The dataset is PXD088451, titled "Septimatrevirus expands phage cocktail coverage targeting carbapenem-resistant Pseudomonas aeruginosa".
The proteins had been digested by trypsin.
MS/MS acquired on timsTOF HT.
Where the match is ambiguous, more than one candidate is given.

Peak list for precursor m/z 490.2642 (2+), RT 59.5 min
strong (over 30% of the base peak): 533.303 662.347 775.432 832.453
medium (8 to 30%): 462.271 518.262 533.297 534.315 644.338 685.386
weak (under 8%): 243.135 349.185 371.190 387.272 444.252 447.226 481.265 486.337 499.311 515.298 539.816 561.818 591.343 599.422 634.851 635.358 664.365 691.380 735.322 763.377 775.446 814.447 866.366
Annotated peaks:
* 349.185 = y3
* 462.271 = y4
* 533.303 = y5
* 662.347 = y6
* 775.432 = y7
* 832.453 = y8
* 447.226 = b4
* 518.262 = b5
* 444.252 = y4-H2O
* 515.298 = y5-H2O
* 644.338 = y6-H2O
* 814.447 = y8-H2O
* 481.265 = p-H2O++
* 243.135 = internal LE
* 371.190 = internal GLEA
Sequence: FGLEALSSR, probability 99%
Modified residues: none; Chemical formula: C43H70N12O14; Precursor mass error: +0.4 ppm; Explained intensity: 75%; Order not fixed by the main ion series: S7-R9